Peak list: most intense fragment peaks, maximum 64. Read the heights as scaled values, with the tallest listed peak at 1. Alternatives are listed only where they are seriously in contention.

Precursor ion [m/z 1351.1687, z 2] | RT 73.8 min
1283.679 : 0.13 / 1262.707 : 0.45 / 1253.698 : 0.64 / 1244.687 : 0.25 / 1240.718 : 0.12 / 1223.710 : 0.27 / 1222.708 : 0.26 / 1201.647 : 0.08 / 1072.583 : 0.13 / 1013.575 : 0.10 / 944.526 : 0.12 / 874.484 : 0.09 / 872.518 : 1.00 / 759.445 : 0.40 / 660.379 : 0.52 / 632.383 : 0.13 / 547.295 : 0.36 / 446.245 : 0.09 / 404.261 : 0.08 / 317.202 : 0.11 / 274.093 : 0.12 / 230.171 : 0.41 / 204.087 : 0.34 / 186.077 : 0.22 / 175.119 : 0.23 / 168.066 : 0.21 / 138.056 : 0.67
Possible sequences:
- [TMT6plex]-SETLVNAQQT[Phospho]PLGT[Phospho]PK[TMT6plex]ENR: firm
Elemental formula: C103[13C]8H189N29[15N]2O42P2
Calculated monoisotopic mass: 2700.3291 Da
Explained intensity: 55%
Bond coverage: 9 of 18
Precursor neutral mass: 2700.323 Da
Order not shown by the fragments: N6-A7, Q9-T14, P15-N18
Labelled peaks: 175.119 y1 | 872.518 y5 | 317.202 b1 | 446.245 b2 | 547.295 b3 | 660.379 b4 | 759.445 b5 | 944.526 b7 | 1072.583 b8 | 1222.708 y9-98 | 1283.679 b10-98 | 632.383 a4 | 230.171 cleaved tag | 1223.710 y9-98 iso1

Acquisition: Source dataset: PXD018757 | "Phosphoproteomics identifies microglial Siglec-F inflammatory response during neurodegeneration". Sampled organism(s): Mus musculus. The sample: method: TMT labelled, phosphopeptide enrichment, LC-MS/MS. Digestion enzyme: trypsin. MS2 fragmentation method: HCD.